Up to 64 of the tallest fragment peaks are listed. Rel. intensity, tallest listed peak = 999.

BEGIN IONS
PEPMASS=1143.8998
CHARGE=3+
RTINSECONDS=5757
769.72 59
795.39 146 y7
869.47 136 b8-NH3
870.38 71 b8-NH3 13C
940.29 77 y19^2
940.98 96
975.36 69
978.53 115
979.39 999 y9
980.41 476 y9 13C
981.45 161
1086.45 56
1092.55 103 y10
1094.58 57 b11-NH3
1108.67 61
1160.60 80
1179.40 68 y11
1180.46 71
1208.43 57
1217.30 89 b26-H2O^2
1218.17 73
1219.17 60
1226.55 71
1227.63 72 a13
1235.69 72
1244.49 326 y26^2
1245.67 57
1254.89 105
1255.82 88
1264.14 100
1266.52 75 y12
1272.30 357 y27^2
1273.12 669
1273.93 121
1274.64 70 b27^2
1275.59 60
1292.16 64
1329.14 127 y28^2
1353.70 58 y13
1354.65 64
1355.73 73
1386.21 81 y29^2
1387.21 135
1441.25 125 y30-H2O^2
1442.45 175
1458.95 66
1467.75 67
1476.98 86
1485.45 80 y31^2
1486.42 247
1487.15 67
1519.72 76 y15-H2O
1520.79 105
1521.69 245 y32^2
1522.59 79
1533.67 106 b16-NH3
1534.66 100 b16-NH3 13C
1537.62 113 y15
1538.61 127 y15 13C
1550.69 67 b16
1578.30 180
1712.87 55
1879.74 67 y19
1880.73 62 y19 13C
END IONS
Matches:
#1 QFIAAQNLGPASGHGTPASSPSSSSLPSPMSPTPR[+10.0083] 0.90
Monoisotopic mass: 3428.6658 Da | Precursor mass error: +3.4 ppm | Explained intensity: 55% | Backbone bonds with an ion: 15 of 34 | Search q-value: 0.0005 | Taxon: Homo sapiens | Neutral mass: 3428.678 Da | Order not fixed by the main ion series: Q1-I3, A5-Q6, P10-T16, P17-S20, P21-S22, P29-R35

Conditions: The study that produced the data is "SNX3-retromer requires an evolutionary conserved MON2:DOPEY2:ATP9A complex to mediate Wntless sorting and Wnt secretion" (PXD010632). Sample organism: Homo sapiens. Experimental condition: strain: RPE-1; material: cell lysate; extract: GFP nanotrap immunoprecipitation; silac channels: GFP (light), GFP-SNX3 (medium), GFP-SNX12 (heavy). Cleavage enzyme: trypsin. Measured on LTQ Orbitrap Velos (CID). Fragment m/z values are accurate only to about 0.5.